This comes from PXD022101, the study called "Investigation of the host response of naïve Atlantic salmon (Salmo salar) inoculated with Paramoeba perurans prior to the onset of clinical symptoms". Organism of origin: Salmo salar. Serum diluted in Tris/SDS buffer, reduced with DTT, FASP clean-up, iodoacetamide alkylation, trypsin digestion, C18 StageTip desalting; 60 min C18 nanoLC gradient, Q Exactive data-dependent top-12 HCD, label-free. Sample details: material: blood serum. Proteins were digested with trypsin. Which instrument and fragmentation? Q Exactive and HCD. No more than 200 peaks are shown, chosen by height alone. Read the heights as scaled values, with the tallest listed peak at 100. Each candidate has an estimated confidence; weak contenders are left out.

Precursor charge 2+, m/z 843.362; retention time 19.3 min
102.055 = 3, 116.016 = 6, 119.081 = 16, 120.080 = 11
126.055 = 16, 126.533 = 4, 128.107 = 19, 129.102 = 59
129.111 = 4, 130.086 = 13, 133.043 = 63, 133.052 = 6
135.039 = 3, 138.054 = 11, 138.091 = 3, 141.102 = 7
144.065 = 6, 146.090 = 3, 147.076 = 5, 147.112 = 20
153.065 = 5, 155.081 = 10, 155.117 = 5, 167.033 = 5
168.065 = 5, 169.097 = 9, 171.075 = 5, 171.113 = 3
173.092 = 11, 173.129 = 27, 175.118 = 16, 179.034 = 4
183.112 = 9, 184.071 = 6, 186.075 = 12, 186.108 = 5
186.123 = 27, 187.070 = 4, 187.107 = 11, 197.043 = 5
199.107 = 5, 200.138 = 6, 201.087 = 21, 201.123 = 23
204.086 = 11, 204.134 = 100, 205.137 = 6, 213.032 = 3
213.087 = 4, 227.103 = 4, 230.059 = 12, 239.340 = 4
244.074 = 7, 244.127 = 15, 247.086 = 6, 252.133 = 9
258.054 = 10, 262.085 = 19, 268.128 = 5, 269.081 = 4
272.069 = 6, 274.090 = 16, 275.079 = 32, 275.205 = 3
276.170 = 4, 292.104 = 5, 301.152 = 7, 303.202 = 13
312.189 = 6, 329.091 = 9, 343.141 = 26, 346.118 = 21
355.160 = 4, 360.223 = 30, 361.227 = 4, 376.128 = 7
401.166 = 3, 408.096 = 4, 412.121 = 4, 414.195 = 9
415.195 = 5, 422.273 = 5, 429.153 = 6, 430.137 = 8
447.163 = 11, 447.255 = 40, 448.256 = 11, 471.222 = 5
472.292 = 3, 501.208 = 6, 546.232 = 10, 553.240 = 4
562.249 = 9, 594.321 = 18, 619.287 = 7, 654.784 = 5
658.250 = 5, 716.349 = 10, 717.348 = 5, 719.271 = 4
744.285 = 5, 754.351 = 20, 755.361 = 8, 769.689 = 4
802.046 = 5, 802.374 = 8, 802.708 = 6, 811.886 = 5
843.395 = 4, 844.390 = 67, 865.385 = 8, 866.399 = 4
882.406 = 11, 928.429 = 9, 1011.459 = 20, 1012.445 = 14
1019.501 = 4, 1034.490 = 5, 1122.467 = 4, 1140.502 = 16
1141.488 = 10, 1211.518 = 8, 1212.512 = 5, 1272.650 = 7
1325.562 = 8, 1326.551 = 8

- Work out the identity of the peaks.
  [(147.112, "y1"), (204.134, "y2"), (303.202, "y3"), (360.223, "y4"), (447.255, "y5"), (594.321, "y6"), (754.351, "y7"), (882.406, "y8"), (1011.459, "y9"), (1140.502, "y10"), (1211.518, "y11"), (1325.562, "y12"), (201.123, "b2"), (546.232, "b5"), (129.102, "y1-H2O"), (130.086, "y1-NH3"), (186.123, "y2-H2O"), (187.107, "y2-NH3"), (865.385, "y8-NH3"), (654.784, "y12-NH3 2+"), (183.112, "b2-H2O"), (343.141, "b3-H2O"), (658.250, "b6-NH3"), (173.129, "a2"), (244.127, "int(SGV)"), (301.152, "int(SGVG)"), (346.118, "int(C[Carbamidomethyl]NA)"), (376.128, "int(TC[Carbamidomethyl]N)"), (447.163, "int(TC[Carbamidomethyl]NA)"), (102.055, "Imm-E"), (120.080, "Imm-F"), (133.043, "Imm-C(cam)"), (205.137, "y2 iso1"), (361.227, "y4 iso1"), (448.256, "y5 iso1"), (755.361, "y7 iso1"), (1212.512, "y11 iso1")]

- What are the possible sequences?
  VTC[Carbamidomethyl]NAEEQC[Carbamidomethyl]FSGVGK
Estimated probability: 0.99

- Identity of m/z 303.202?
  m/z 303.202 is y3: the last 3 residues (VGK), charge 1+.

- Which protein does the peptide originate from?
  Sperm acrosome membrane-associated protein 4 (LOC106588217, A0ABM3E376), residues 38 to 52.

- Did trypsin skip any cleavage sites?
  Missed sites: 0.